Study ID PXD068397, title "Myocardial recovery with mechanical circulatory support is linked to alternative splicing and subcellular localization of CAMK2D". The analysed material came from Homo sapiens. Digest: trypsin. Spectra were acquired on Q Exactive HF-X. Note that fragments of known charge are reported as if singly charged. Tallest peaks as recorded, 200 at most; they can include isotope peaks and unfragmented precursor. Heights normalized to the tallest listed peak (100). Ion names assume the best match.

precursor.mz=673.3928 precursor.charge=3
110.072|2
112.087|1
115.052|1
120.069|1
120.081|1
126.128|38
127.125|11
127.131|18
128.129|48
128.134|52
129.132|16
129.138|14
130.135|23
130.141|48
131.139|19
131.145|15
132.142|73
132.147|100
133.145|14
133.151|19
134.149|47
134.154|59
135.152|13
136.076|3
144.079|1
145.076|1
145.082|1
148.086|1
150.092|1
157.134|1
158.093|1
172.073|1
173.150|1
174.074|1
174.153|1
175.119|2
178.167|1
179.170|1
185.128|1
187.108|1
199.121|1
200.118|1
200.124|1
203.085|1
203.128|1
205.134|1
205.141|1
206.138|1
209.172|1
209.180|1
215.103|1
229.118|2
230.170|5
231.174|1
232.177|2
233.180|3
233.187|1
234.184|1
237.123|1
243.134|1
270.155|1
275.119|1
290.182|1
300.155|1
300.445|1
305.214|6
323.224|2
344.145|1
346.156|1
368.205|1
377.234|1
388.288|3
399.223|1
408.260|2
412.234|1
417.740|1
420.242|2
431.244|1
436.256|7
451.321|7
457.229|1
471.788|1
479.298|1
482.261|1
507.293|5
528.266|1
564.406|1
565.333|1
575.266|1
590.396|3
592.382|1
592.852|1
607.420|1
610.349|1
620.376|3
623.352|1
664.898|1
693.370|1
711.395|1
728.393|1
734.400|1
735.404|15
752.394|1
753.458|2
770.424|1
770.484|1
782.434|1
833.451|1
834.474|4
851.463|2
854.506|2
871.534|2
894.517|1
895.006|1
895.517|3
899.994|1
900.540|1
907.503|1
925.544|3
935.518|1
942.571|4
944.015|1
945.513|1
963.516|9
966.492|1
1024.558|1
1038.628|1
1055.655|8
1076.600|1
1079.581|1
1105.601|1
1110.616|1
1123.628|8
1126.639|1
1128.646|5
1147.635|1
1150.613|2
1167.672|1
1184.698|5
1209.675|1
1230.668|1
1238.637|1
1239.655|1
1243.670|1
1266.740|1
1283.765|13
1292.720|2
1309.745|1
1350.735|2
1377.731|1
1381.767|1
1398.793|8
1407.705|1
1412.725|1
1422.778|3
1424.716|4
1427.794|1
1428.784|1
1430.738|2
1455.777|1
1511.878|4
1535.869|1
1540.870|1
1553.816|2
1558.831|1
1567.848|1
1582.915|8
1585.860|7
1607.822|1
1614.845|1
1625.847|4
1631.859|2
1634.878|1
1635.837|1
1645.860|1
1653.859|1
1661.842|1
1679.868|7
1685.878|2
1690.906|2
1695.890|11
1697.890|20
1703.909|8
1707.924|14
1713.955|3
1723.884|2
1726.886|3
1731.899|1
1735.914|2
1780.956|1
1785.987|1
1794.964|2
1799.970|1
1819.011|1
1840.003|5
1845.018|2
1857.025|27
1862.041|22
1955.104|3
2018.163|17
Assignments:
- 132.15: tag reporter
- 132.14: tag reporter
- 134.15: tag reporter
- 128.13: tag reporter
- 130.14: tag reporter
- 128.13: tag reporter
- 134.15: tag reporter
- 126.13: tag reporter
- 130.14: tag reporter
- 131.14: tag reporter
- 133.15: tag reporter
- 127.13: tag reporter
- 2018.16: precursor
- 129.13: tag reporter
- 131.15: tag reporter
- 735.40: b4
- 129.14: tag reporter
- 133.15: tag reporter
- 135.15: tag reporter
- 1283.77: y8
- 127.13: tag reporter
- 963.52: b6
- 1582.92: y11
- 1398.79: y9
- 1055.66: y6
- 451.32: y1
- 436.26: b1
- 305.21: tag ion
- 507.29: b2
- 1184.70: y7
- 1511.88: y10
- 834.47: b5
- 942.57: y5
- 620.38: b3
- 136.08: imm(Y)
- 590.40: y2-NH3
- 925.54: y5-NH3
- 854.51: y4-NH3
- 408.26: a1
- 753.46: y3-NH3
- 871.53: y4
- 1381.77: y9-NH3
- 1076.60: b7
- 1567.85: b11
- 300.16: internal-ALD
- 1038.63: y6-NH3
- 1266.74: y8-NH3
- 1147.64: b8
- 770.48: y3
- 479.30: a2
- 1167.67: y7-NH3
- 457.23: internal-LDVE
- 592.38: a3
- 935.52: a6
- 344.15: internal-DVE
- 399.22: internal-ALDV
- 607.42: y2
- 377.23: y3-NH3 2+
- 945.51: b6-H2O
- 112.09: imm(R-NH3)
- 471.79: y5 2+
- 1230.67: b9-H2O
- 592.85: y7 2+
Candidates, best first:
- [TMTpro]-MALDVEIATYRK[TMTpro] | 0.99
Modified residues: a TMTpro tag on the N-terminus and a TMTpro tag on K12; Calculated monoisotopic mass: 2017.1527 Da; Explained intensity: 74%; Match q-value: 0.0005; Protein match: Desmin (DES, P17661); Observed mass: 2017.157 Da; Order not shown by the fragments: none